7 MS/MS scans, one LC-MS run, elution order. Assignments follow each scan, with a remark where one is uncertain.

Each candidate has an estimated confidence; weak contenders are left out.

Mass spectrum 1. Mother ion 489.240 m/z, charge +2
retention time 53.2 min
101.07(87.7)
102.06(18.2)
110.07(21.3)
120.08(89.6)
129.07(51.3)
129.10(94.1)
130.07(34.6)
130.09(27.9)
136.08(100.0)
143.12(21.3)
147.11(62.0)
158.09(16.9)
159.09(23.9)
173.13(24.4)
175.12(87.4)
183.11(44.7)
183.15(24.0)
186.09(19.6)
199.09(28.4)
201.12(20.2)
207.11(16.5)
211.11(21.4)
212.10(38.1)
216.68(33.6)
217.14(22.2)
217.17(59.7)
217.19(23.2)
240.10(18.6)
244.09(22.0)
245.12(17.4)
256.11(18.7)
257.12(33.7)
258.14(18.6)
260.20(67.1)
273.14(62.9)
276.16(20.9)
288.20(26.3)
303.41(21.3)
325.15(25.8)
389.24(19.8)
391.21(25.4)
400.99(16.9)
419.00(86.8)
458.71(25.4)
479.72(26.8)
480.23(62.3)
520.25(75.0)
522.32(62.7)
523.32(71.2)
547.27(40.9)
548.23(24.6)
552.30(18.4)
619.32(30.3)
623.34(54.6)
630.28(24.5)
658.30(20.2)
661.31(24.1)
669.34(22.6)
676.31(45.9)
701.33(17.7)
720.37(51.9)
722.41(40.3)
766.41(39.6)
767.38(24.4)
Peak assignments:
175.12 → y1 +R
288.20 → y2 +L
391.21 → y3 +C
520.25 → y4 +E
619.32 → y5 +V
720.37 → y6 +T
158.09 → y1-17
240.10 → b2-18
101.07 → a1
480.23 → precursor-18(2+)
102.06 → immonium E
Leading candidate: QETVECLR
Estimated confidence: 0.99
Bond coverage: 6 of 7
Organism: Homo sapiens
Measured neutral mass: 976.465 Da

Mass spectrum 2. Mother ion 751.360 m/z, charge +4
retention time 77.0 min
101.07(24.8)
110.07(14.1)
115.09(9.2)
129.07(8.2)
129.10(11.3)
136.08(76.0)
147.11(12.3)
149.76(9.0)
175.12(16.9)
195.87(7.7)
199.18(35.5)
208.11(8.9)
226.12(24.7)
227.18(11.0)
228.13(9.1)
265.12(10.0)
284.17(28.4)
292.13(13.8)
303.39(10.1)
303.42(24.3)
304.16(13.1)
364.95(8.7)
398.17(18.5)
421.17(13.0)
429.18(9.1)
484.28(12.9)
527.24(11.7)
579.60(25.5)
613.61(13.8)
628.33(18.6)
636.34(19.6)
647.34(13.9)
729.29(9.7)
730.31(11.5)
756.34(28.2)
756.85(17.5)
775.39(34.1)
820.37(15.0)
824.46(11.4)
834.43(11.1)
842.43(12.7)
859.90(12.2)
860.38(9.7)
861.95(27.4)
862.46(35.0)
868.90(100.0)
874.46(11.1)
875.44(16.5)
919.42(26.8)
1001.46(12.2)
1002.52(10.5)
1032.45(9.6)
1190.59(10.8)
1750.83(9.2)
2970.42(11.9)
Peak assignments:
147.11 → y1 +K
284.17 → y2 +H
756.34 → y14(2+)
820.37 → y15(2+) +Q
868.90 → y16(2+) +P
579.60 → y16(3+)
919.42 → y17(2+) +T
227.18 → b2 +IL
484.28 → b4 +QE
647.34 → b5 +Y
775.39 → b6 +Q
874.46 → b7 +V
1002.52 → b8 +Q
1750.83 → b15
129.10 → y1-18
859.90 → y16-18(2+)
860.38 → y16-17(2+)
199.18 → a2
226.12 → int. PQ
228.13 → int. QV
265.12 → int. YT
398.17 → int. PQGD
421.17 → int. QEY
101.07 → immonium Q
110.07 → immonium H
136.08 → immonium Y
Leading candidate: ILQEYQVQYTPQGDSDN[Ammonia-loss]GKENQTVHK
Estimated confidence: 0.30
Other contenders: ILQEYQVQYTPQGDSDNGKEN[Ammonia-loss]QTVHK [0.30]; ILQEYQVQYTPQGDSDNGKENQ[Ammonia-loss]TVHK [0.10]
These differ only in where the modification sits.
Measured neutral mass: 3001.411 Da

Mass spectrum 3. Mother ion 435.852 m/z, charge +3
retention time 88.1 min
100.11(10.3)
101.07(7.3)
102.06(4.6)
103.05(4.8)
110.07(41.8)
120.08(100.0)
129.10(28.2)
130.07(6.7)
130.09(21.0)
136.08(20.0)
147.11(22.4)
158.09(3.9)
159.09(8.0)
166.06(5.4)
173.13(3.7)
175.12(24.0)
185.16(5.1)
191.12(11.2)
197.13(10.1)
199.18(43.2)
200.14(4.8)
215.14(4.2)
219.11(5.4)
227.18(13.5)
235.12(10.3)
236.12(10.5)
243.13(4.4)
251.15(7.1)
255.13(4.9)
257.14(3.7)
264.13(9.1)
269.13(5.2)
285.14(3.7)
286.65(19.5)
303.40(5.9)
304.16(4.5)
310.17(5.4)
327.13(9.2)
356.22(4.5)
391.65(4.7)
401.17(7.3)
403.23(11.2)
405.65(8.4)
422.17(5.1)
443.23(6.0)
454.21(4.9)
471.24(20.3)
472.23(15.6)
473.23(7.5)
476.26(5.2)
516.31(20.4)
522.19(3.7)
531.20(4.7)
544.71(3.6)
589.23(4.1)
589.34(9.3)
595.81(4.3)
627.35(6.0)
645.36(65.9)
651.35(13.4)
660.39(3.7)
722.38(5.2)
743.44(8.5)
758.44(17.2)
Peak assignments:
147.11 → y1 +K
310.17 → y2 +Y
443.23 → b4
129.10 → y1-18
130.09 → y1-17
531.20 → y8-17(2+)
200.14 → a2
101.07 → immonium Q
102.06 → immonium E
136.08 → immonium Y
159.09 → immonium W
Leading candidate: NLQSAEEWYK, carrying a calcium ion in place of two protons (+37.947 Da) at an undetermined site
Estimated confidence: 0.35
Measured neutral mass: 1304.534 Da

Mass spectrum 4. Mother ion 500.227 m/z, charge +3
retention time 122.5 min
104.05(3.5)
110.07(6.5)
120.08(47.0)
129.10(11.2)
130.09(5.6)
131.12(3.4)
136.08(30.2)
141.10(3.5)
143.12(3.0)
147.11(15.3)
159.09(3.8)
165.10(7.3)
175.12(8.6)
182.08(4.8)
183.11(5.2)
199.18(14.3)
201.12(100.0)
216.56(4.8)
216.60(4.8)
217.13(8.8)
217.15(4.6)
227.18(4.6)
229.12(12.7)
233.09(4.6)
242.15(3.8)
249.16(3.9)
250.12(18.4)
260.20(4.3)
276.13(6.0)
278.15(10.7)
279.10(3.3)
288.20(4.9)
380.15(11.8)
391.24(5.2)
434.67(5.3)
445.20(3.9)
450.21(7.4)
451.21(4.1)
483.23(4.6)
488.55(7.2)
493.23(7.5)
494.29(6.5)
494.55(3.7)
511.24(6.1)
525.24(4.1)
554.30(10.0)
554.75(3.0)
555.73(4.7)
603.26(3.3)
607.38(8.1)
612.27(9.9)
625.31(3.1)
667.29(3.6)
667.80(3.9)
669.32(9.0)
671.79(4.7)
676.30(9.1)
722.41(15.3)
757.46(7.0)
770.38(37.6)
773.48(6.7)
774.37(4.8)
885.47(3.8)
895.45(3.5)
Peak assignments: -
Leading candidate: no peptide assigned
Measured neutral mass: 1497.659 Da

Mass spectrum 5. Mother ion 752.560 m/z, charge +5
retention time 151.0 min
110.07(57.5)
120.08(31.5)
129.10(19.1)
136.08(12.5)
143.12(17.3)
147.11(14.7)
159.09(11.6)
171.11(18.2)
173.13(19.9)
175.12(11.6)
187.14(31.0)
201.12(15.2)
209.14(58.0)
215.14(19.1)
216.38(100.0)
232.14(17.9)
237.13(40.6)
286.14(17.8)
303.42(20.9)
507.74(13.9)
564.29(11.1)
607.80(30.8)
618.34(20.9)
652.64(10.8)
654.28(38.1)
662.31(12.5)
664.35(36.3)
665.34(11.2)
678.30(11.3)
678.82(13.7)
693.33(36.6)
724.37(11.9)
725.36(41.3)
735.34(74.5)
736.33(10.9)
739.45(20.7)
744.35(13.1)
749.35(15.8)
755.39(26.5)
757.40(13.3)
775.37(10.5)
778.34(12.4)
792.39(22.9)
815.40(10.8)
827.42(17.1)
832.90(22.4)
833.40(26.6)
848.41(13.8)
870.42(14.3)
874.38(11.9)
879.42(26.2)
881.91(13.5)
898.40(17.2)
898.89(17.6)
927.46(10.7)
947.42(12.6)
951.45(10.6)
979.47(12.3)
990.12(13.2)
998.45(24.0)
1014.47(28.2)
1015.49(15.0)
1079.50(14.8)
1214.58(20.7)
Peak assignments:
175.12 → y1 +R
232.14 → y2 +G
618.34 → y5 +C[Carbamidomethyl]II
755.39 → y6 +H
870.42 → y7 +D
927.46 → y8 +G
1014.47 → y9 +S
507.74 → y9(2+)
564.29 → y10(2+) +L
1214.58 → y11 +S
607.80 → y11(2+)
664.35 → y12(2+) +I
757.40 → y14(2+) +SV
898.40 → y16(2+) +E[Cation:K]D
998.45 → y18(2+) +SI
237.13 → b2 +HV
693.33 → b7
792.39 → b8 +V
1079.50 → b11 +TAD
775.37 → b16(2+)
832.90 → b17(2+) +D
778.34 → b23(3+)
209.14 → a2
665.34 → a7
143.12 → int. LG-28
171.11 → int. LG
173.13 → int. VT-28
201.12 → int. VT
286.14 → int. GDL
110.07 → immonium H
833.40 → b17(2+) isotope
Leading candidate: HVGDLGNVTADKDGVADVSIEDSVISLSGDHC[Carbamidomethyl]IIGR plus a potassium ion in place of a proton (+37.956 Da), site not determined
Estimated confidence: 0.90
Organism: Homo sapiens
Measured neutral mass: 3757.764 Da

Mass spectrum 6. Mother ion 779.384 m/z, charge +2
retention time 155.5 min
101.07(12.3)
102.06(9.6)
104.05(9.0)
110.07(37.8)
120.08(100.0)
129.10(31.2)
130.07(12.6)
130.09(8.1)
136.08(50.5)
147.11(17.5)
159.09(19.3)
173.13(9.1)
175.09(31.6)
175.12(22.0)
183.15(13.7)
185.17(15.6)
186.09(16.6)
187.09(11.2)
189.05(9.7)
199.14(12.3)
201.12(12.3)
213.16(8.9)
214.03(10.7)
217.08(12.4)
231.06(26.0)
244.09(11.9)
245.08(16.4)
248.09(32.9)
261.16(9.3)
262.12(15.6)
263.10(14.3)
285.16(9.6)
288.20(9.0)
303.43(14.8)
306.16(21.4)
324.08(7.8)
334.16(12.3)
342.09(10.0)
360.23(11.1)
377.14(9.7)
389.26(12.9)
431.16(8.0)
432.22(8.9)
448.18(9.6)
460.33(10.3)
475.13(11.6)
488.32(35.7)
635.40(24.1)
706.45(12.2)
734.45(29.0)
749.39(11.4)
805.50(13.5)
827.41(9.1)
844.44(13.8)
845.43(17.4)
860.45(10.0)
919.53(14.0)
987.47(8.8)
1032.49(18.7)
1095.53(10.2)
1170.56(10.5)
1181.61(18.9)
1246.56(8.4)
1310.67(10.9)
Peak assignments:
248.09 → y2 +ND
389.26 → b3 +KFL
488.32 → b4 +V
635.40 → b5 +F
734.45 → b6 +V
805.50 → b7 +A
919.53 → b8 +N
1181.61 → b10 +FD
1310.67 → b11 +E
231.06 → y2-17
475.13 → y4-17
360.23 → int. FLV
377.14 → int. NFD
448.18 → int. ANFD
102.06 → immonium E
120.08 → immonium F
Leading candidate: KFLVFVANFDEND
Estimated confidence: 0.99
Bond coverage: 8 of 12
Organism: Homo sapiens
Measured neutral mass: 1556.753 Da

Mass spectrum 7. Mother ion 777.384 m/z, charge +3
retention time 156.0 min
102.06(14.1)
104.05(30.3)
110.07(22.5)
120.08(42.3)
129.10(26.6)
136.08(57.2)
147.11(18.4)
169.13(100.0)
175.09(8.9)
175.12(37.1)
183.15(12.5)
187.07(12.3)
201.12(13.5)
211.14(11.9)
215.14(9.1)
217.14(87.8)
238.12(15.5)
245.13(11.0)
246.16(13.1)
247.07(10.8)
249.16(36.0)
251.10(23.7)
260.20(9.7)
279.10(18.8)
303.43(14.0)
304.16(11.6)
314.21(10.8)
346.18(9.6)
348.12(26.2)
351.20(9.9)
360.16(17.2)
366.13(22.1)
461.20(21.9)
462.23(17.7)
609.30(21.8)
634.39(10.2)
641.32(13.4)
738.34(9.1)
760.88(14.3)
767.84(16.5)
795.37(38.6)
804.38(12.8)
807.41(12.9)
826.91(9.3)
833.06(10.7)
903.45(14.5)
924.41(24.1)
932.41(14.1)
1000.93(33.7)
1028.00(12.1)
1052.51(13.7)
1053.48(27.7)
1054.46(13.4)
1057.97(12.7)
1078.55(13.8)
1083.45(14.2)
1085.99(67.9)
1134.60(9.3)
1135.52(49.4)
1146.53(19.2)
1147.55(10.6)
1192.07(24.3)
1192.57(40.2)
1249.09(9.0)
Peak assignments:
147.11 → y1 +K
260.20 → y2 +L
634.39 → y5 +FQV
1083.45 → b9
129.10 → y1-18
249.16 → a2
102.06 → immonium E
104.05 → immonium M
120.08 → immonium F
136.08 → immonium Y
Leading candidate: IYDMD[Dehydrated]KDGYISNGELFQVLK
Estimated confidence: 0.10
Other contenders: IYD[Dehydrated]MDKDGYISNGELFQVLK [0.10]; IYDMDKD[Dehydrated]GYISNGELFQVLK [0.10]
These differ only in where the modification sits.
Measured neutral mass: 2329.130 Da

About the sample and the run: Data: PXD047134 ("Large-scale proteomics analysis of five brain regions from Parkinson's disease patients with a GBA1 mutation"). Species of origin: Homo sapiens. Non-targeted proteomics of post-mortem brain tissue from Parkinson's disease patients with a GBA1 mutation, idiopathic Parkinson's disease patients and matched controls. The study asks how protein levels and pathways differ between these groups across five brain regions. Tissue lysed in 5% SDS, S-Trap digestion with trypsin, nanoUPLC C18 (T3 HSS) 150 min gradient, Q Exactive HFX, data-dependent acquisition Top20. Experimental condition: material: brain tissue; clinical group: idiopathic Parkinson's disease. The protease here was trypsin. Which fragmentation method? HCD.